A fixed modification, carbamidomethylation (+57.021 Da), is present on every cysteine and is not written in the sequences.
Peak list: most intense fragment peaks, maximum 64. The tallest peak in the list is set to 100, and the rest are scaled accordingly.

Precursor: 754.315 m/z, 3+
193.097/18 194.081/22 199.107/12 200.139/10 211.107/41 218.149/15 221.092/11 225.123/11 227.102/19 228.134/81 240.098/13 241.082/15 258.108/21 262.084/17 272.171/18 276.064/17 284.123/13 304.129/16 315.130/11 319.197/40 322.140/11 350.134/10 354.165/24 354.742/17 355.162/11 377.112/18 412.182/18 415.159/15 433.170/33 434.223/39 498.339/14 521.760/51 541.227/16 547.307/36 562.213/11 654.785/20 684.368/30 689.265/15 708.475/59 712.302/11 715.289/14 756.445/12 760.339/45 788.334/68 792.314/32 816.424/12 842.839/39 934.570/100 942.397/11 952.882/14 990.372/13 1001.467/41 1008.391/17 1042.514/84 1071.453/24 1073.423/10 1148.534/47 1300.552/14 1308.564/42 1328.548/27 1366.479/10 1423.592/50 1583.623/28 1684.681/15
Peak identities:
y2	218.149
y3	319.197
y4	434.223
y5	547.307
y6	684.368
y9	1001.467
y10	1148.534
y11	1308.564
y11++	654.785
y12	1423.592
y12++	712.302
y13	1583.623
y13++	792.314
y14	1684.681
y14++	842.839
y16++	952.882
b2	228.134
y17-H2O++	1008.391
b2-NH3	211.107
a2	200.139
internal GYT-H2O	304.129
internal QEG	315.130
internal GYT	322.140
internal EGY	350.134
internal TCD	377.112
Interpretation: VQEGYTCDCFD(-h2o)GYHLDTAK, fairly high
Mods: dehydration on D11
Molecular formula: C97H137N25O34S2
Theoretical neutral mass: 2259.9201 Da
Cleavages seen: 13 of 18
Protein match: Latent-transforming growth factor beta-binding protein 1 (LTBP1, Q14766)
Protein positions: 1639-1657
Species: Homo sapiens
Observed mass: 2259.923 Da

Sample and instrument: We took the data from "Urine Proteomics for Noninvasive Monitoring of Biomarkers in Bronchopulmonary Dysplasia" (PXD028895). The sample originates from Homo sapiens. Recorded for this sample: material: urine; time: within 72 hours of birth; extract: MStern Blotting tryptic digest. Proteins were proteolysed with trypsin. Acquisition: HCD on Q Exactive.